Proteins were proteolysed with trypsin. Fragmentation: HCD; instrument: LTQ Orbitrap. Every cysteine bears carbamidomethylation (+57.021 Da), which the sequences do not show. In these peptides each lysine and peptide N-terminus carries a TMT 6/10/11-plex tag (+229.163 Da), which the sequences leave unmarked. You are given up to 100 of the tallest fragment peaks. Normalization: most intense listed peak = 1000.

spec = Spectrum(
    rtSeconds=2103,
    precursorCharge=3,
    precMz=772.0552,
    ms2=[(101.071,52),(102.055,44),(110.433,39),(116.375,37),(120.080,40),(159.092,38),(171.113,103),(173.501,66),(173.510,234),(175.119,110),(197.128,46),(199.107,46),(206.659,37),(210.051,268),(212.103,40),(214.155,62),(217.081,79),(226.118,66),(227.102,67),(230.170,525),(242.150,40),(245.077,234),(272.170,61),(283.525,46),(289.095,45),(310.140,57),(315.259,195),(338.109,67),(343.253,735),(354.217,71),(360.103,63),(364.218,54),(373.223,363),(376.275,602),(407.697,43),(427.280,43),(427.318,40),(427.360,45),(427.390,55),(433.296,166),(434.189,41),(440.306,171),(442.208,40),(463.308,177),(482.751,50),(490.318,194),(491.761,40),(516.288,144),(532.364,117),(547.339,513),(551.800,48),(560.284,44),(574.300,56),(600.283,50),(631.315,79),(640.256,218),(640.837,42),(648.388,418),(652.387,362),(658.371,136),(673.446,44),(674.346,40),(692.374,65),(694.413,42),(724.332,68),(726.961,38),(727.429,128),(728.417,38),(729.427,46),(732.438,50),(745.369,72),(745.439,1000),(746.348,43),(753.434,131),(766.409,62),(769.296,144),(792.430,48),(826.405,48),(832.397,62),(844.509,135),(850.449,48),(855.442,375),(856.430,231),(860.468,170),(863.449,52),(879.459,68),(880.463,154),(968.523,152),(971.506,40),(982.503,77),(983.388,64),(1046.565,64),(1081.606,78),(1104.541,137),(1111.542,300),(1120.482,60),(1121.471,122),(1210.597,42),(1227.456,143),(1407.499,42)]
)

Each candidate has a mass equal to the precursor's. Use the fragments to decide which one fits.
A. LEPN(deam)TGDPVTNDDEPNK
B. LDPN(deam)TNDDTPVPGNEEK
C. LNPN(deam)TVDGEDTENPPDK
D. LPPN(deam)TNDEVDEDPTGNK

Option: D; peptide: LPPN(deam)TNDEVDEDPTGNK.

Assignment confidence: 98%
Peak annotations: imm. E 102.055, int PT-CO 171.113, int PT 199.107, int N(deam)T 217.081, tag ion 230.170, int DE 245.077, int PPN(deam) 310.140, a1 315.259, b1 343.253, int DED 360.103, y5-H2O++ 364.218, y5++ 373.223, y1 376.275, b2 440.306, y2 490.318, y3 547.339, int PPN(deam)TND 640.256, y4 648.388, b4 652.387, y5-H2O 727.429, y5-NH3 728.417, y5 745.439, b5 753.434, b6-NH3 850.449, y6 860.468, y7-H2O 971.506, b7 982.503, y8 1104.541, b8 1111.542